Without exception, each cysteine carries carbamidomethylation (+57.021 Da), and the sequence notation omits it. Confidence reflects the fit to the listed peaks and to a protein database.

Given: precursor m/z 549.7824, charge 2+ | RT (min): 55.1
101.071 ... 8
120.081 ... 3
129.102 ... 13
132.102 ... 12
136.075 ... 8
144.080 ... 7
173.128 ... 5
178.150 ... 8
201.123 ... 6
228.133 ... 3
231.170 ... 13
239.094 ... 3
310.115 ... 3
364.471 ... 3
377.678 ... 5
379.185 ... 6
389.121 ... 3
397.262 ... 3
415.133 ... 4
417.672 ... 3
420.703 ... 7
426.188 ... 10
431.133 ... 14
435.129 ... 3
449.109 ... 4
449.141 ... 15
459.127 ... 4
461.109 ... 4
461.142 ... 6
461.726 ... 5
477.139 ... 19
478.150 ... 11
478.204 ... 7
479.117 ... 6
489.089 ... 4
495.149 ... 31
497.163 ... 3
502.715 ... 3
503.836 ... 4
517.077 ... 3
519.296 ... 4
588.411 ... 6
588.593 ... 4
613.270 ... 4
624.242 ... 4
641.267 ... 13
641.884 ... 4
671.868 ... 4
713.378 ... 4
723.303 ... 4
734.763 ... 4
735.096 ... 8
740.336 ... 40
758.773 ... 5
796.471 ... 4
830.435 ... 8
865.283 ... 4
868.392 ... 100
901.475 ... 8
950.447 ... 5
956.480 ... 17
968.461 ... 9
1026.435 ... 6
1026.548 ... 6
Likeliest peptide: NPEHYVQVL
Conf.: 98%
Modified residues: none; Formula: C50H75N13O15; Share of listed intensity explained: 40%; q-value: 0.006; Species: Homo sapiens; Neutral mass: 1097.550 Da
Peak assignments: y1 (132.102), y2 (231.170), b4 (478.204), b5 (641.267), b6 (740.336), b7 (868.392), b5-NH3 (624.242), b6-NH3 (723.303), b7-NH3^2+ (426.188), a5 (613.270), imm Q (101.071), imm Y (136.075)

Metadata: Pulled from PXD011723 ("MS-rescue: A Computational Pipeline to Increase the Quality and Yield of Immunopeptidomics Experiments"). Sample origin: Homo sapiens. Immunopeptidomics of the Jurkat T-cell leukemia line, in which HLA class I peptides were isolated after cell lysis with different detergents at concentrations above or below their critical micelle concentration. The data serve to test a computational pipeline that refines peptide-spectrum assignment using the HLA allele binding specificities of the cell line. Sample conditions: strain: Jurkat; material: cells; health: T-cell acute lymphoblastic leukemia; treatment: lysis with sodium deoxycholate; dose: 0.25% (w/v); extract: HLA class I immunoprecipitation (W6/32); fraction: pooled odd fractions. These are peptides measured without any protease digest. Note that the instrument was Orbitrap Fusion Lumos.